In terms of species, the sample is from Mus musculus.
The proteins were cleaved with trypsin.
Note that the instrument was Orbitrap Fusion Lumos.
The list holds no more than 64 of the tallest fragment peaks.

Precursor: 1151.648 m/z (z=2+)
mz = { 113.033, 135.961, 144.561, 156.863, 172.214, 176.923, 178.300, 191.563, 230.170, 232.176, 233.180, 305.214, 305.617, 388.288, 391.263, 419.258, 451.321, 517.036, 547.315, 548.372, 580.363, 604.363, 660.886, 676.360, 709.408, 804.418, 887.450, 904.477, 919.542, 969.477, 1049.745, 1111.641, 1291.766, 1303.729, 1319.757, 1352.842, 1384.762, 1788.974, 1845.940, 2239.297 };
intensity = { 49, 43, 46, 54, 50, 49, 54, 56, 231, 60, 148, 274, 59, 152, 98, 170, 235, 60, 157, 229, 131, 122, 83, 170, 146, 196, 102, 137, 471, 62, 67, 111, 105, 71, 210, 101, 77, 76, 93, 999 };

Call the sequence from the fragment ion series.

The 2+ precursor at m/z 1151.648 corresponds to a neutral mass of 2301.281 Da.

From a start of water plus a proton (19.018), the y ions read from the C-terminal end:
y1 451.321: +432.303 = K(+304.21)
y2 580.363: +129.042 = E
y3 709.408: +129.045 = E
y5 919.542: +210.134 = perhaps L/I + P (order unknown)
Gap from the last y ion to MH+: 1382.75 = a stretch that the mass alone does not identify

b series (read from the N-terminus; start 1.007, a proton):
b1 419.258: +418.251 = N with the terminal +304.21
b2 547.315: +128.057 = Q
b3 676.360: +129.045 = E
b4 804.418: +128.058 = Q

b 804.418 plus y 919.542 differs from the neutral mass plus two protons by 579.34 = perhaps K(+304.21) + M(+15.99) (order unknown)

What the steps support is (tmtpro)-NQEQ(579.34 Da)(210.134 Da)EEK(tmtpro); they leave the rest open.

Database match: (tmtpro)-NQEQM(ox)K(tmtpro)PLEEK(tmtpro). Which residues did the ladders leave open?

M(ox)K(tmtpro) weighs 579.338, for the gap of 579.34.
PL weighs 210.137, for the gap of 210.134.
Whole peptide: calculated 2301.282 Da, measured 2301.281.

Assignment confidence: very strong, 99%
Fragment assignments:
305.21	cleaved tag
391.26	a1
419.26	b1
451.32	y1
547.32	b2
580.36	y2
676.36	b3
709.41	y3
804.42	b4
887.45	b5-CH4SO
919.54	y5
1319.76	b6-CH4SO